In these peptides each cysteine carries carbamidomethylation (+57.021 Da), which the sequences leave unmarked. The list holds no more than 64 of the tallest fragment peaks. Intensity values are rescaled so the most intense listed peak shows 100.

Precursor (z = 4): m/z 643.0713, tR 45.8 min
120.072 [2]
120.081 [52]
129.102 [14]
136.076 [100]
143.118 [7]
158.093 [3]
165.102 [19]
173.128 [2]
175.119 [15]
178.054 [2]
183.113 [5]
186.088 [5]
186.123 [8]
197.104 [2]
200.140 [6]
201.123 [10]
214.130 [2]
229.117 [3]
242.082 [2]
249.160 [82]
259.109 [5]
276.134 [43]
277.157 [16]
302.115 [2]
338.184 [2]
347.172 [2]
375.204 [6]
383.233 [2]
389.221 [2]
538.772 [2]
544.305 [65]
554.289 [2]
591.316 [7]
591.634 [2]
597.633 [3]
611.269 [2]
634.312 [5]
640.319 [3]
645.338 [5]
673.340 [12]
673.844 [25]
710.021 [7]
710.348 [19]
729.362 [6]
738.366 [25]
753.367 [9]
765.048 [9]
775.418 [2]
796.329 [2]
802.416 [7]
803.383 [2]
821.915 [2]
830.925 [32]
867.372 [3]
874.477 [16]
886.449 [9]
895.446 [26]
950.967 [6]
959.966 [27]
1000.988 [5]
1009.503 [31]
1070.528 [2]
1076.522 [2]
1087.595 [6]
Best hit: YIFQVEEGKEGSDGRPSVGPVYR
ID confidence: secure
Elemental formula: C114H173N31O37; Precursor error: -1.9 ppm; Bond coverage: 15 of 22; Neutral mass: 2568.256 Da
Marked peaks:
120.072 [2] "?"
120.081 [52] "immonium F"
129.102 [14] "?"
136.076 [100] "immonium Y"
143.118 [7] "?"
158.093 [3] "y_1-NH3+"
165.102 [19] "?"
173.128 [2] "?"
175.119 [15] "y_1+"
178.054 [2] "?"
183.113 [5] "?"
186.088 [5] "?"
186.123 [8] "int(GK)"
197.104 [2] "?"
200.140 [6] "?"
201.123 [10] "int(VE-CO)"
214.130 [2] "int(GR)"
229.117 [3] "int(VE)"
242.082 [2] "?"
249.160 [82] "a_2+"
259.109 [5] "?"
276.134 [43] "int(FQ)"
277.157 [16] "b_2+"
302.115 [2] "?"
338.184 [2] "y_2+"
347.172 [2] "?"
375.204 [6] "int(FQV)"
383.233 [2] "?"
389.221 [2] "y_7++"
538.772 [2] "b_9-H2O++"
544.305 [65] "y_10++"
554.289 [2] "y_16+++"
591.316 [7] "y_5+"
591.634 [2] "?"
597.633 [3] "?"
611.269 [2] "?"
634.312 [5] "?"
640.319 [3] "y_18+++"
645.338 [5] "y_12++"
673.340 [12] "y_19+++"
673.844 [25] "y_13++"
710.021 [7] "?"
710.348 [19] "?"
729.362 [6] "y_14-H2O++"
738.366 [25] "y_14++"
753.367 [9] "?"
765.048 [9] "y_21+++"
775.418 [2] "?"
796.329 [2] "?"
802.416 [7] "y_15++"
803.383 [2] "?"
821.915 [2] "y_16-H2O++"
830.925 [32] "y_16++"
867.372 [3] "?"
874.477 [16] "y_8+"
886.449 [9] "y_17-H2O++"
895.446 [26] "y_17++"
950.967 [6] "y_18-H2O++"
959.966 [27] "y_18++"
1000.988 [5] "y_19-NH3++"
1009.503 [31] "y_19++"
1070.528 [2] "?"
1076.522 [2] "?"
1087.595 [6] "y_10+"

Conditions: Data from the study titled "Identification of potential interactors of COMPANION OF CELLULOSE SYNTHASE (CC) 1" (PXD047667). Organism: Arabidopsis thaliana. Sample details: material: seedlings; time: 10 days growth; medium: liquid half-strength Murashige and Skoog with 1% sucrose; extract: microsomal fraction, anti-GFP immunoprecipitation. Enzyme used for proteolysis: trypsin. Spectra were recorded on Q Exactive HF using HCD fragmentation.